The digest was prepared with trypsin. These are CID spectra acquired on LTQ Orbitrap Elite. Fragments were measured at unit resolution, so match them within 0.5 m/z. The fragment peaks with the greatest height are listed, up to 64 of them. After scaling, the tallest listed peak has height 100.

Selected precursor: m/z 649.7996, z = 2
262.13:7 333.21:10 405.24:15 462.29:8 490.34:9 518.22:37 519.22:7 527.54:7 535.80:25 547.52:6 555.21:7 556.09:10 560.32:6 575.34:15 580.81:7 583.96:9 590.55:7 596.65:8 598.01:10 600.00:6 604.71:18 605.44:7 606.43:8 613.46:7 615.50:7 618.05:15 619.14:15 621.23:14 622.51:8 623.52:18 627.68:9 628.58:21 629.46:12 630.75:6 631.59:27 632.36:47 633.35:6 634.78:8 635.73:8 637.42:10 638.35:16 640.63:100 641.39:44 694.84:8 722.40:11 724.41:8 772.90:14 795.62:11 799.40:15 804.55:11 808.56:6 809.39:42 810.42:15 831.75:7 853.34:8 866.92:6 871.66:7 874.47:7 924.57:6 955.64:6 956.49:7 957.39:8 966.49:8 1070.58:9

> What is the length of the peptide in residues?
Its length is 11 residues.

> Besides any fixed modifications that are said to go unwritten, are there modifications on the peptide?
Yes, the peptide carries oxidation on M6.

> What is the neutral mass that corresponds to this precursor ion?
With 1.00728 as the proton mass, (m/z − 1.00728) × 2 = 1297.585 Da.

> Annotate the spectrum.
262.13: y2 | 333.21: y3 | 405.24: y7²⁺ | 462.29: a4 | 490.34: b4 | 535.80: y9²⁺ | 560.32: b5-NH3 | 575.34: y5 | 640.63: precursor-H2O²⁺ | 722.40: y6 | 724.41: b6 | 809.39: y7 | 810.42: y7 isotope | 853.34: b7 | 956.49: y8 | 966.49: b8 | 1070.58: y9

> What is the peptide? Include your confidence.
LDNFSM(+15.99)EIADK (prob. 99%)

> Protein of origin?
Radical SAM protein (SAMEA1402366_00433, A0AB74QZ88), residues 347 to 357; number of other genes with the same peptide: 2.

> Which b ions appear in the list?
b4, b6, b7 and b8.

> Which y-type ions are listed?
y2, y3, y5, y6, y7, y8 and y9.

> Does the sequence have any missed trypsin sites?
None present.